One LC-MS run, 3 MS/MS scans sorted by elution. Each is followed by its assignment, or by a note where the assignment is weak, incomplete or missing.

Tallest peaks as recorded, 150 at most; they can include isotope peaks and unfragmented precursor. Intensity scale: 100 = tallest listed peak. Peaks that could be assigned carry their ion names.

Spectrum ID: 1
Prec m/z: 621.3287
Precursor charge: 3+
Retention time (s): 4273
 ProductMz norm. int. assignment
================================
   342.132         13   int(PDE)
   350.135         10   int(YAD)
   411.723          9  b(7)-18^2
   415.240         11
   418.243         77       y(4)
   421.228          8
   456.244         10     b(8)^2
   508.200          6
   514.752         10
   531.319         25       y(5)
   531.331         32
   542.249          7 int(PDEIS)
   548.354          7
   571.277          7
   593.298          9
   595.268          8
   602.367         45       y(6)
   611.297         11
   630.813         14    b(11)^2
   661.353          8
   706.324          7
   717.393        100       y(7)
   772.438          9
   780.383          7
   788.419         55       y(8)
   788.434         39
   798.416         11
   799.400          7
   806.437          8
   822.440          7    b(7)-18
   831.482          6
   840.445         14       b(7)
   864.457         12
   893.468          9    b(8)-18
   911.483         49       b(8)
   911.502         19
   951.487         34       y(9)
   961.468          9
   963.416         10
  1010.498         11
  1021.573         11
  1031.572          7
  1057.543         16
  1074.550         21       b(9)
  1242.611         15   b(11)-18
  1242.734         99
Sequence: LK(cam)PDEISAYADALGVSR
How sure: 30%
Precursor neutral mass: 1860.964 Da

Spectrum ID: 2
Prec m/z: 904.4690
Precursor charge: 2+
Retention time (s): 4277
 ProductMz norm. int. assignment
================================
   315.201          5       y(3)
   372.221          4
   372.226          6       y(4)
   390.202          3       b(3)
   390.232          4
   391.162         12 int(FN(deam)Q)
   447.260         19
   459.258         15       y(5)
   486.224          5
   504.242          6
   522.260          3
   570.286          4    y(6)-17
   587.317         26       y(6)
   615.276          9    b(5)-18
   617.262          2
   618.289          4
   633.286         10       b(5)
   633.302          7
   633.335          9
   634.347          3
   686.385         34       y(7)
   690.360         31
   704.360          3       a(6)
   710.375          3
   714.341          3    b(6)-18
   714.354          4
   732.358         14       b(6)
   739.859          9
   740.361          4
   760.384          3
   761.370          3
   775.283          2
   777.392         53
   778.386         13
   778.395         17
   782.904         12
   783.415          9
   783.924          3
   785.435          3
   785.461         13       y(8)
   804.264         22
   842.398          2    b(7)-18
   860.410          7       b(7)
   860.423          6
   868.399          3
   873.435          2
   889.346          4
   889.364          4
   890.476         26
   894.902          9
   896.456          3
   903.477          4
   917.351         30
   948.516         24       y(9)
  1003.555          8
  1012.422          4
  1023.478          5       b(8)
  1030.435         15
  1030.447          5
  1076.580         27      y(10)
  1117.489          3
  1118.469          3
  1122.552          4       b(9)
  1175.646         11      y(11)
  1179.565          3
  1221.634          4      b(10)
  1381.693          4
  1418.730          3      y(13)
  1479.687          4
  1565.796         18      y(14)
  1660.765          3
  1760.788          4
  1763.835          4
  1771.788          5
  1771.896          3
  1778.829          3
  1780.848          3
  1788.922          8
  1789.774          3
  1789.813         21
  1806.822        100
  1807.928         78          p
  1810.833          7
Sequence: EIFN(deam)QVQYVVQSGPAK
How sure: 55%
Competing matches: EIFNQ(deam)VQYVVQSGPAK (45%)
The site of the modification is ambiguous.
Precursor neutral mass: 1806.923 Da

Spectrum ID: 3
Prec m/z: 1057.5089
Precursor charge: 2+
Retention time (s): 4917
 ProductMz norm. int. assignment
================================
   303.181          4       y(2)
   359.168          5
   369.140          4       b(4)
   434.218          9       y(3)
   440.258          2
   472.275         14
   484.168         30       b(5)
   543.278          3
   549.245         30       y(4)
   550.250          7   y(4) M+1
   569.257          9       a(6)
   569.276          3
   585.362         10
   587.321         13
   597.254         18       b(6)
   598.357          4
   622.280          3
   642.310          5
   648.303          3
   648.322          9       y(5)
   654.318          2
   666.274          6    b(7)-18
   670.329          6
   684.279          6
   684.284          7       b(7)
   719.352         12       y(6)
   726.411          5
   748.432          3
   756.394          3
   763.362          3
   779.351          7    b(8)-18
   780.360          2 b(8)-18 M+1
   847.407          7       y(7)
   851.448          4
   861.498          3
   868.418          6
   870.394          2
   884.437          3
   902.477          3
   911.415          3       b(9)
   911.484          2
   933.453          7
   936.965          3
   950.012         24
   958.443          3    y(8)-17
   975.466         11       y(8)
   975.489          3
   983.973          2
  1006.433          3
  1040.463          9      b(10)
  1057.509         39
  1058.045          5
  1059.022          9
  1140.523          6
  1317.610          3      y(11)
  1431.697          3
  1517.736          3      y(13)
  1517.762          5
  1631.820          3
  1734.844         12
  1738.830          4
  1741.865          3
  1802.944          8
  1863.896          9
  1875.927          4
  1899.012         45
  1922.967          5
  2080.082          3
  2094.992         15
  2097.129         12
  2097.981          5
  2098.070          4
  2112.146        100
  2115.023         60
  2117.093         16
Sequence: VN(-nh3)GDDISLNEVQQAVDMQR
How sure: 35%
Precursor neutral mass: 2113.003 Da

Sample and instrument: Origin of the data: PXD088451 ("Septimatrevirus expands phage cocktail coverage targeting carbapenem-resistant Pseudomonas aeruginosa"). Septimatrevirus and Pbunavirus phages were isolated and characterized for host range against carbapenem-resistant Pseudomonas aeruginosa, cytotoxicity and cocktail stability. Proteomics was used to characterize a purified phage preparation (virion proteins); a single run is deposited. Proteins extracted in SDT buffer at 95°C, FASP digestion with trypsin, peptides extracted with formic acid/acetonitrile into PEG-preloaded vials; nanoLC (RSLC, 2-column, 108 min) DDA on timsTOF HT. Digestion of the proteins employed trypsin. Measured on timsTOF HT.